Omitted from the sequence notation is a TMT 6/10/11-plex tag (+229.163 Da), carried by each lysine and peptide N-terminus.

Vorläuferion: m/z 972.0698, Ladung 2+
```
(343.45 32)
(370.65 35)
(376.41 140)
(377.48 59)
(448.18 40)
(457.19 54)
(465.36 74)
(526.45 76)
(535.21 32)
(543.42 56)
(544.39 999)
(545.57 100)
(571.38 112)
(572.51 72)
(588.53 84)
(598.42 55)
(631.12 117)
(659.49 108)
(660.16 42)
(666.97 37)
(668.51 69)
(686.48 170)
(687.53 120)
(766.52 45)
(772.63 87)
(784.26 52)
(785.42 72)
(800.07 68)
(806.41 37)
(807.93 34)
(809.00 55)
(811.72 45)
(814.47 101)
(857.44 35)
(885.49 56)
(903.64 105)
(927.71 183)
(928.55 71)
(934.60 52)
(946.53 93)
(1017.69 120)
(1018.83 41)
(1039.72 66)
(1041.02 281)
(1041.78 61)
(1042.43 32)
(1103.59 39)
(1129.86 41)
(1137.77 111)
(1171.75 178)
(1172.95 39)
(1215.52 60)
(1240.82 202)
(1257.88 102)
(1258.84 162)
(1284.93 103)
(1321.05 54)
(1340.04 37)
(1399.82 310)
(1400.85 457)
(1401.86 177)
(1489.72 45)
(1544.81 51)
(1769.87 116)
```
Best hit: DLLDQILMLDPAK 0.99
Mods: only the fixed ones | Share of listed intensity explained: 51% | Protein match: Serine/threonine-protein kinase PRP4 homolog (PRP4K, Q13523) | Residues: 978-990 | Species: Homo sapiens
Fragment ions:
y3 544.39
b10 1399.82
y9-NH3 1240.82
b6 927.71
b8 1171.75
b4 686.48
y1 376.41
b3 571.38
y4 659.49
y6 903.64
b9 1284.93
y9 1257.88
b5 814.47
y3 13C 545.57
y5 772.63
y3-H2O 526.45
b6 13C 928.55
b4-H2O 668.51
y12^2 800.07
a3 543.42
y6-H2O 885.49
y8 1129.86
b8 13C 1172.95

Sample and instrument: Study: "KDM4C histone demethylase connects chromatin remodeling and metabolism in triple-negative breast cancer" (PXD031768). The sample was sourced from Homo sapiens. Digestion: trypsin. Fragmentation by CID; spectra measured on LTQ Orbitrap Velos. The fragment scans are low resolution (about ±0.5 m/z).